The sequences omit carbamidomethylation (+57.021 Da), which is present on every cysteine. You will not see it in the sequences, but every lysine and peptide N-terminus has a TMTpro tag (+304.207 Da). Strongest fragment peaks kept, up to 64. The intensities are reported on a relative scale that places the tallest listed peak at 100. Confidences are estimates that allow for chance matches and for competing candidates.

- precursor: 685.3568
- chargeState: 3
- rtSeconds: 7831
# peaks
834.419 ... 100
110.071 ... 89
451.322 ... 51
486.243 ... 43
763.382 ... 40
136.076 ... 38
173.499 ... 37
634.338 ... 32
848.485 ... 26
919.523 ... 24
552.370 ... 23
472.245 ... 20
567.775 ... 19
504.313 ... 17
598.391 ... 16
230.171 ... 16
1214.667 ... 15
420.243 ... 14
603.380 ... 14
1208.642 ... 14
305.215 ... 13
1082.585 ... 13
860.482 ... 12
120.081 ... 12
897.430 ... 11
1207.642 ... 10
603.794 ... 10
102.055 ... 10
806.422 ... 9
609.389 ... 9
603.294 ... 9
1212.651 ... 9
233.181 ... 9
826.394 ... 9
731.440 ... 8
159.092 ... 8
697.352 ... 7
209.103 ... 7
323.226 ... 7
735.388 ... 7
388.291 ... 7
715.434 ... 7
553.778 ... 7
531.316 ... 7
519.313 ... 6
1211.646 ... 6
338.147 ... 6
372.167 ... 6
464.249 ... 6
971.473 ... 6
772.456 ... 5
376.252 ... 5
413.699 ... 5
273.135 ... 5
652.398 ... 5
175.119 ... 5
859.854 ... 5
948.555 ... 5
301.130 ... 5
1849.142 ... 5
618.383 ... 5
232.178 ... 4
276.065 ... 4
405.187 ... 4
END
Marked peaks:
y1 +K	451.322
y2 +T	552.370
y3 +G	609.389
y4 +Y	772.456
b1 +A	376.252
b2 +Q	504.313
b3 +V	603.380
b4 +Q	731.440
b5 +E	860.482
E immonium	102.055
F immonium	120.081
Y immonium	136.076
intact tag	305.215
Proposed sequence: AQVQEFCDYGTK - 99%
Modifications: only the fixed ones; Molecular formula: C78[13C]14H142N18[15N]4O28S; Monoisotopic mass: 2053.0436 Da; Precursor error: +2.4 ppm; Matched intensity: 23%; Bonds covered: 9 of 11; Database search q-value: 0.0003; Protein: N(6)-adenosine-methyltransferase catalytic subunit METTL3 (Mettl3, Q8C3P7); Taxon: Mus musculus
Likely co-fragmented peptide: DVDEAHYAYSFK, charge 3, m/z 685.02; its peaks: b2 519.313, y2 598.391, b3 634.338, b4 763.382, b5 834.419, y4 848.485, y5 919.523, b6 971.473, y6 1082.585

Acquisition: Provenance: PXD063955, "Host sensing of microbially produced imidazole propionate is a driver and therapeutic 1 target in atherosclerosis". Sample organism: Mus musculus. The study tests whether the microbial metabolite imidazole propionate (ImP) drives atherosclerosis through the imidazoline-1 receptor in myeloid cells. Mouse bone marrow-derived macrophages and embryonic fibroblasts were treated in vitro with or without ImP (10 µM), with or without the receptor antagonist AGN192403, for 3 h, then analysed by proteomics and phosphoproteomics. Digested with trypsin. How were the spectra acquired? On Orbitrap Fusion, using HCD.